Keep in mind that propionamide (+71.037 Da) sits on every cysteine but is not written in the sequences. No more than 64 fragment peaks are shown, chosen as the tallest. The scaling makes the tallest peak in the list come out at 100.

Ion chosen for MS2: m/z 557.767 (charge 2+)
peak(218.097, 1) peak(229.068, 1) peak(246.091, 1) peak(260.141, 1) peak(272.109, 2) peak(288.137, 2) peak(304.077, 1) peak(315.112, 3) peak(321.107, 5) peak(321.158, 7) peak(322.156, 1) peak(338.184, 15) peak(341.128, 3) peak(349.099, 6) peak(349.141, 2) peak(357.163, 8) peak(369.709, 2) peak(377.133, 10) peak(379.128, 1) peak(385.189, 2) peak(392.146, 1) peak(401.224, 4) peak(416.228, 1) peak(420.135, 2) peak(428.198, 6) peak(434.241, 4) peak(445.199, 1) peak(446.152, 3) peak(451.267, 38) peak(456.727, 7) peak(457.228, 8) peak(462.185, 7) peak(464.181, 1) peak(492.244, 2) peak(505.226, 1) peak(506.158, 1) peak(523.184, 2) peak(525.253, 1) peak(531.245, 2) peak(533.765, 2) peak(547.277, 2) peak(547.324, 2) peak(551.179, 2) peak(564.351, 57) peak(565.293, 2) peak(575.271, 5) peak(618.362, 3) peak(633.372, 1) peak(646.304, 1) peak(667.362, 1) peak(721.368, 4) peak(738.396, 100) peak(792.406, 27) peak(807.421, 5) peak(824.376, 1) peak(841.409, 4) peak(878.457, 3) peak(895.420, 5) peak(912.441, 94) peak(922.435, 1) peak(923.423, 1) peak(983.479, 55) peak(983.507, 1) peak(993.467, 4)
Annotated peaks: {"y2 +YR": 338.184, "y3 +L": 451.267, "y4 +L": 564.351, "y5 +C": 738.396, "y5++": 369.709, "y6 +C": 912.441, "y6++": 456.727, "y7 +A": 983.479, "y7++": 492.244, "b3 +MAC": 377.133, "b4 +C": 551.179, "y2-NH3": 321.158, "y3-NH3": 434.241, "y4-NH3": 547.324, "y5-NH3": 721.368, "y6-NH3": 895.420, "a3": 349.141, "a4": 523.184, "int AC-CO": 218.097, "int AC": 246.091, "int CL-CO": 260.141, "int CL": 288.137, "int CC-CO": 321.107, "int CC": 349.099, "int CLL": 401.224, "int ACC": 420.135, "int CCL": 462.185, "int CCLL": 575.271, "y6++ 13C": 457.228}
ID: MACCLLYR, very high, 99%
Theoretical neutral mass: 1113.5133 Da; Matched intensity: 82%; Backbone bonds with an ion: 6 of 7; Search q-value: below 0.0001; Observed mass: 1113.519 Da; Residues whose order the peaks leave open: Y7-R8

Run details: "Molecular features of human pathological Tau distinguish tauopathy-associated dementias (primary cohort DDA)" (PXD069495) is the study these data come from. Organism of origin: Homo sapiens. Recorded for this sample: material: cerebral cortex; clinical group: chronic traumatic encephalopathy; extract: sarkosyl-insoluble fraction. Proteins were subjected to digestion with trypsin. The peptides were measured on timsTOF Pro.